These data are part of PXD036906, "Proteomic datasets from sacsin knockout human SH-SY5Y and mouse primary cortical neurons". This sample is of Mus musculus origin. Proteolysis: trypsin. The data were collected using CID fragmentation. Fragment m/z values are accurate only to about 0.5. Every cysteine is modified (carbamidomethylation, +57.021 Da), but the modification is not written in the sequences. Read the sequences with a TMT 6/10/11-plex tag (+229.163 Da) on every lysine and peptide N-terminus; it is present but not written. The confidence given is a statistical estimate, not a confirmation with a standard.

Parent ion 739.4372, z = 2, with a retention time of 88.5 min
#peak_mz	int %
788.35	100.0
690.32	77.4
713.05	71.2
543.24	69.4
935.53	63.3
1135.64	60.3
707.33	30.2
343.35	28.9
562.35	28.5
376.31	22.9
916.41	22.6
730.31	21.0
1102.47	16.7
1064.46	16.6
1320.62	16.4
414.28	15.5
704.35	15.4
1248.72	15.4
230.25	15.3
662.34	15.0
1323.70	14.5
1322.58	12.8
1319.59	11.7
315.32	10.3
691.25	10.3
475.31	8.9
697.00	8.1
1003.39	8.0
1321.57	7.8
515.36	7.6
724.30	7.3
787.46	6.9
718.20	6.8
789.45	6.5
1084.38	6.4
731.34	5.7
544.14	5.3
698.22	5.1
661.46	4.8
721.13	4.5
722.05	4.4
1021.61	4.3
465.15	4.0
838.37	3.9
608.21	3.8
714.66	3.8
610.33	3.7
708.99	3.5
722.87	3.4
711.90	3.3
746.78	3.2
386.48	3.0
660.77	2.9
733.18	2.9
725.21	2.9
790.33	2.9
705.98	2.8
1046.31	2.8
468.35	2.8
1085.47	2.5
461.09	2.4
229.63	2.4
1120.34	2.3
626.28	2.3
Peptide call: IAEFPESVK (almost certain, 99%)
Mods: only the fixed ones
Theoretical neutral mass: 1476.8594 Da
Error: +0.3 ppm
Bonds covered: 8 of 8
Fragment matches: 788.35 y5; 690.32 b4; 543.24 b3; 935.53 y6; 1135.64 y8; 343.35 b1; 562.35 y3; 376.31 y1; 916.41 b6; 730.31 prec-H2O++; 1102.47 b8; 1064.46 y7; 414.28 b2; 662.34 a4; 315.32 a1; 475.31 y2; 1003.39 b7; 515.36 a3; 787.46 b5; 789.45 y5 isotope; 1084.38 b8-H2O; 544.14 b3 isotope; 468.35 y6++; 1085.47 b8-H2O isotope